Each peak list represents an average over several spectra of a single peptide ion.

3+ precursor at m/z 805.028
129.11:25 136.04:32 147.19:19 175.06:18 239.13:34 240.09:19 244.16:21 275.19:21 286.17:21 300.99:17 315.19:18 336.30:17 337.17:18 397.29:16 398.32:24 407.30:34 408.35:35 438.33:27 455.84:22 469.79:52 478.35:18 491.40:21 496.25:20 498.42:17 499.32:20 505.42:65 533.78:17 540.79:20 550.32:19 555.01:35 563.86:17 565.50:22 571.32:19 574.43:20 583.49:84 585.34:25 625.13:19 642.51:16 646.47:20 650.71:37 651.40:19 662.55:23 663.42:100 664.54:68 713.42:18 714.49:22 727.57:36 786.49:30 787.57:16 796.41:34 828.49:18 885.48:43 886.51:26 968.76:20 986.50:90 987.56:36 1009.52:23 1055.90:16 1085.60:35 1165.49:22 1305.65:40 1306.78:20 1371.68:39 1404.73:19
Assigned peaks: 147.19: y1 +K | 275.19: y3 +GA | 438.33: y4 +Y | 585.34: y5 +F | 713.42: y6 +Q | 828.49: y7 +D | 885.48: y8 +G | 986.50: y9 +T | 1085.60: y10 +V | 625.13: y11++ +Y | 1305.65: y12 +G | 1404.73: y13 +V | 968.76: y18++ | 1055.90: y20++ +SS | 478.35: b5 | 469.79: b9++ | 1009.52: b10 +A | 505.42: b10++ | 555.01: b11++ +V | 1165.49: b12 +G | 583.49: b12++ | 714.49: b14++ +YV | 129.11: y1-H2O | 286.17: b3-H2O | 574.43: b12-H2O++ | 175.06: a2 | 136.04: imm. Y | 886.51: y8 isotope | 987.56: y9 isotope | 1306.78: y12 isotope
Suggested sequence: DSTSSGHEHAVGYVTGDQFYGAK, probability 99%
Mods: none | Chemical formula: C104H149N29O38 | Intensity explained: 51% | Bonds covered: 15 of 22 | Residues whose order the peaks leave open: D1-T3, G6-H9, G21-A22

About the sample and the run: The specimen is from Zea mays. Acquired with HCD fragmentation. Fragment masses are of low resolution, good to about 0.5 m/z.